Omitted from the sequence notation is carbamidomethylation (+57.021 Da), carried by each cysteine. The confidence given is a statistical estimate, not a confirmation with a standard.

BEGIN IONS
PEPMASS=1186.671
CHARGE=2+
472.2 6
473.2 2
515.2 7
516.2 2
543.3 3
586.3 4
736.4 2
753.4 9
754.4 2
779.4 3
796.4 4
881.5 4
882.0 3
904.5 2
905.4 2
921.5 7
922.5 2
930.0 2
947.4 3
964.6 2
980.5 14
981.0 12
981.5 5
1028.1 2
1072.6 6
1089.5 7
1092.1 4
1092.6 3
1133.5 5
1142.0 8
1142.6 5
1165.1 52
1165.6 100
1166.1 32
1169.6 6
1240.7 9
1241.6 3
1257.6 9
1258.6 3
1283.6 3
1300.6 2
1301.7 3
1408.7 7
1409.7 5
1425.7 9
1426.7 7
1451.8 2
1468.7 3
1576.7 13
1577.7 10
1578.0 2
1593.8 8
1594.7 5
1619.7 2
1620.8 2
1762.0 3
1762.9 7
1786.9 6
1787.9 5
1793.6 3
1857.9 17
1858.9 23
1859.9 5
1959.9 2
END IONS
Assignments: y4 = 472.2; y5 = 543.3; y7 = 753.4; y9 = 921.5; y11 = 1089.5; y13 = 1257.6; y15 = 1425.7; y17 = 1593.8; y19 = 1762.0; y19++ = 881.5; y21++ = 980.5; b8 = 779.4; b10 = 947.4; b14 = 1283.6; b16 = 1451.8; b18 = 1619.7; y7-NH3 = 736.4; y9-NH3 = 904.5; y11-NH3 = 1072.6; y12-H2O = 1142.6; y13-NH3 = 1240.7; y15-NH3 = 1408.7; y17-NH3 = 1576.7; y4 13C = 473.2; y7 13C = 754.4; y9-NH3 13C = 905.4; y9 13C = 922.5; y13-NH3 13C = 1241.6; y13 13C = 1258.6; y15-NH3 13C = 1409.7; y15 13C = 1426.7; y17-NH3 13C = 1577.7; y17 13C = 1594.7; b18 13C = 1620.8
Leading candidate: (+43.01)-VAAKPTPAPAPAPAPAPAPIAPVEK (very low)
Precursor neutral mass: 2371.327 Da

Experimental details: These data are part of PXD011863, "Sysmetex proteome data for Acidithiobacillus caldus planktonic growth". Source species: Acidithiobacillus caldus. Part of a biomining project studying planktonic and mineral-attached (biofilm) cells of acidophilic bacteria during chalcopyrite bioleaching, alone or in combinations and inoculation orders. This dataset holds proteomes of planktonic Acidithiobacillus caldus cells. Sample details: material: planktonic cells. The sample was digested using trypsin. What were the spectra measured on? LTQ Orbitrap Elite. Expect fragment mass errors of up to 0.5 m/z.